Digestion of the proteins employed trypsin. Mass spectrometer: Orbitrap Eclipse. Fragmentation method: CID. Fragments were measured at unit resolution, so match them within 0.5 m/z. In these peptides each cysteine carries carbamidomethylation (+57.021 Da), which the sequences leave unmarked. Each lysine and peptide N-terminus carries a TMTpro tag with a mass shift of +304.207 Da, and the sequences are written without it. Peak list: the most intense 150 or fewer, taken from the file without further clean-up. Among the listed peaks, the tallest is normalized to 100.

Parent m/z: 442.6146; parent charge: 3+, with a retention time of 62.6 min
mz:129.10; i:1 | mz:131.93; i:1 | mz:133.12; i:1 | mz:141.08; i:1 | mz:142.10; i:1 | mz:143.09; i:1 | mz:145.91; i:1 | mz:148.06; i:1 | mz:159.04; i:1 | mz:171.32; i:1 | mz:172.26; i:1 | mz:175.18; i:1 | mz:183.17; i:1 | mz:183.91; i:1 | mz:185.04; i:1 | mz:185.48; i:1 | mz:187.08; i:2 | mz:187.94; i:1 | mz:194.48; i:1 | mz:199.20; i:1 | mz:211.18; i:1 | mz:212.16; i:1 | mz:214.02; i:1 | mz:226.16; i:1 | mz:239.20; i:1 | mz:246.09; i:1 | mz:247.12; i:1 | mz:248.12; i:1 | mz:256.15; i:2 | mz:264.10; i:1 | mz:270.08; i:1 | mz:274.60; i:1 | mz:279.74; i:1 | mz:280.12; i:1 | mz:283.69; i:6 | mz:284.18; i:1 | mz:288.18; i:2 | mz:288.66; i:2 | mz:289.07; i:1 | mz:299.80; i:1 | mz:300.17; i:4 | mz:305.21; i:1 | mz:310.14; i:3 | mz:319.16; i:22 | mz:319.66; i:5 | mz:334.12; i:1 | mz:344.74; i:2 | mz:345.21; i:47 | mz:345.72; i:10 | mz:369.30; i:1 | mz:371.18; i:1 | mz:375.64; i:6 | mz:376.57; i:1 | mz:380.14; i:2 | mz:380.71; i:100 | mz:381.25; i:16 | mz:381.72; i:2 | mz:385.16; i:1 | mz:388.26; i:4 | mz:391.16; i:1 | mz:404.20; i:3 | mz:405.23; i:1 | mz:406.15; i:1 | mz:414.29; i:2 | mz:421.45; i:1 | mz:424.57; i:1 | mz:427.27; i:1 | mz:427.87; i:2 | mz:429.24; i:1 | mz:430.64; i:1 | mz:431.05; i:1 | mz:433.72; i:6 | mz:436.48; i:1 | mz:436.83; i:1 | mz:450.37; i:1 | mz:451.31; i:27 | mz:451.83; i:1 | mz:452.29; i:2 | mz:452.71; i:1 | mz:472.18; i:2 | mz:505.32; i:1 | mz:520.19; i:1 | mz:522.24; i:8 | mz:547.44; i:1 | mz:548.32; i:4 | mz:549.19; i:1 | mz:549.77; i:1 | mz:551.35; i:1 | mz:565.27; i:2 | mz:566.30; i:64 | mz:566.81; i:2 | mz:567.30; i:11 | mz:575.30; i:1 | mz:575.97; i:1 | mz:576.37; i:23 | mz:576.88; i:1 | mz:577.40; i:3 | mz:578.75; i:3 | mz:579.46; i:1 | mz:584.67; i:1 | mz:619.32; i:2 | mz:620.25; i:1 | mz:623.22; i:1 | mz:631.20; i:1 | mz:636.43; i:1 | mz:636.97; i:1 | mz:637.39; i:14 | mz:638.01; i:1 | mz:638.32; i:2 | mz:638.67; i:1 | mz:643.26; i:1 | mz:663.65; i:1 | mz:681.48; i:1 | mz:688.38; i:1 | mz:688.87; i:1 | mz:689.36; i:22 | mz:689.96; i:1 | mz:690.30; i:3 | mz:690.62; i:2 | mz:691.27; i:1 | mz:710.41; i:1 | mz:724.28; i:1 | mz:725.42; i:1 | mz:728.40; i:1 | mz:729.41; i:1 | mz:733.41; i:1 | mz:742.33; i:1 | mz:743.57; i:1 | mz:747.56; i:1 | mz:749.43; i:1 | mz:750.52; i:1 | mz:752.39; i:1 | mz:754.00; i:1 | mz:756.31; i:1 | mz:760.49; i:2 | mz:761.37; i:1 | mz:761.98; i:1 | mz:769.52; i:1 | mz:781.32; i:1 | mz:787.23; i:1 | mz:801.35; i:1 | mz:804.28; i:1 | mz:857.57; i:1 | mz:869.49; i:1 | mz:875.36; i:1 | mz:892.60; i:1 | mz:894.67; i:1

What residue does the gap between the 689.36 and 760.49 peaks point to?
They sit 71.13 apart, and that matches alanine (A) (residue mass 71.04).

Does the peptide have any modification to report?
No modification to report.

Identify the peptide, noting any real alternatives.
VTALADK
Confidence in the match: 99%

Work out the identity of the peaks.
| m/z | ion |
|---|---|
| 380.71 | b5^2+ |
| 566.30 | y2 |
| 345.21 | b4^2+ |
| 451.31 | y1 |
| 576.37 | b3 |
| 319.16 | y3^2+ |
| 689.36 | b4 |
| 637.39 | y3 |
| 283.69 | y2^2+ |
| 375.64 | y4^2+ |
| 404.20 | b1 |
| 619.32 | y3-H2O |
| 760.49 | b5 |
| 620.25 | y3-H2O isotope |
| 761.37 | b5 isotope |

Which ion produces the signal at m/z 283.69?
Peak at m/z 283.69, assigned y2^2+: the last 2 residues (DK), charge 2+.

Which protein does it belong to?
Serine hydroxymethyltransferase (glyA, A0A291QG22), residues 406 to 412.

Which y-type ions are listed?
y1, y2, y3 and y4.